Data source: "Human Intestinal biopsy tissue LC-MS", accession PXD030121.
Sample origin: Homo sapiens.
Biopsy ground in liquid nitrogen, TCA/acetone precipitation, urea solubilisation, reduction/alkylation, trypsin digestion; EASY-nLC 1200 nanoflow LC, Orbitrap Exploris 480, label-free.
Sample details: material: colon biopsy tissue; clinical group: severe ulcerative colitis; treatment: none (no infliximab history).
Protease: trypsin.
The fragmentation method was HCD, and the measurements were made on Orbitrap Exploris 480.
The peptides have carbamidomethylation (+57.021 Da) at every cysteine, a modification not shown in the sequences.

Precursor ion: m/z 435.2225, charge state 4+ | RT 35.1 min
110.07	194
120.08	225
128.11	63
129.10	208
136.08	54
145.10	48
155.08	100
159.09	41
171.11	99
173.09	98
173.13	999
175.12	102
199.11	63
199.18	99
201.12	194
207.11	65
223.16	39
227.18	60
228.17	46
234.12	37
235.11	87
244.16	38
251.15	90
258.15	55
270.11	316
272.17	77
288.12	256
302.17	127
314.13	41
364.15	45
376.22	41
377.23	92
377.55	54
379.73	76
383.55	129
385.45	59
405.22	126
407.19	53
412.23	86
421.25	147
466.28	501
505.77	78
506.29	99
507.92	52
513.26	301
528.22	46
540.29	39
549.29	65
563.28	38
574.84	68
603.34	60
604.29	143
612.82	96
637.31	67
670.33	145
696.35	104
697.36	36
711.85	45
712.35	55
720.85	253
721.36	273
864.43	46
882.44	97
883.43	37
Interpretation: TVPTDVDKWFHHQK
Reliability: 99%
PTMs: none | Elemental formula: C80H116N22O22 | Precursor error: -1.5 ppm | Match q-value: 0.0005 | Protein: Inorganic pyrophosphatase (PPA1, Q15181) | Location: 275-288 | Observed mass: 1736.861 Da
Ion assignments: 412.23 (y3), 549.29 (y4), 696.35 (y5), 882.44 (y6), 505.77 (y7^2), 563.28 (y8^2), 612.82 (y9^2), 670.33 (y10^2), 720.85 (y11^2), 513.26 (y12^3), 201.12 (b2), 129.10 (y1-H2O), 258.15 (y2-NH3), 711.85 (y11-H2O^2), 712.35 (y11-NH3^2), 173.13 (a2), 171.11 (internal-PT-CO), 199.11 (internal-PT), 314.13 (internal-PTD), 110.07 (imm. H), 120.08 (imm. F), 159.09 (imm. W), 721.36 (y11^2 M+1)